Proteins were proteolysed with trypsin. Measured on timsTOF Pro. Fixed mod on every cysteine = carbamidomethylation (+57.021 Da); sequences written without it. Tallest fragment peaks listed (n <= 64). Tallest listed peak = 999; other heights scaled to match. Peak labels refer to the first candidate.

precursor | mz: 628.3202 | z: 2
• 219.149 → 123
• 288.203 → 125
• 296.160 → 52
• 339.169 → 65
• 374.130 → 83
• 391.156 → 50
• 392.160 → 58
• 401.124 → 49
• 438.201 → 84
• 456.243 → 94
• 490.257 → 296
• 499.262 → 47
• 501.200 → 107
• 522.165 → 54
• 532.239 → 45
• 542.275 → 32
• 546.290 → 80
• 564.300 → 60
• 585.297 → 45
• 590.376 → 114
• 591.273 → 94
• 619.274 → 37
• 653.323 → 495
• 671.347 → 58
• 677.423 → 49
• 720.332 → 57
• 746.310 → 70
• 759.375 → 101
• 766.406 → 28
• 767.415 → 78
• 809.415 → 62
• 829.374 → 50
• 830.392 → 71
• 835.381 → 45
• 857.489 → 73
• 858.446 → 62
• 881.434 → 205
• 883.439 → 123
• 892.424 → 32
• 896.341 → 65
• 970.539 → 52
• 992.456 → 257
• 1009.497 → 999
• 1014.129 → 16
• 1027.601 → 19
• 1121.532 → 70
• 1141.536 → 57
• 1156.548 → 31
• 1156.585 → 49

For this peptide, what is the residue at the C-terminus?
Arginine, symbol R.

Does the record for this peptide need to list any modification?
Modifications to report: none.

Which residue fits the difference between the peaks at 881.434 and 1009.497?
Between the peaks lies a gap of 128.063, matching glutamine (Q), for which the residue mass is 128.059.

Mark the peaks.
219.149 is a2, 288.203 is y2, 490.257 is y4, 585.297 is b5-H2O, 653.323 is y5, 766.406 is y6, 881.434 is y7, 992.456 is y8-NH3, 1009.497 is y8, 1156.548 is y9

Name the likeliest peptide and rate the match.
VFQDLYSDLR [confident, 99%]

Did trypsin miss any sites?
The peptide contains none.

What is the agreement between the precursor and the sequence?
Calculated m/z: 628.3195; error: +1.1 ppm.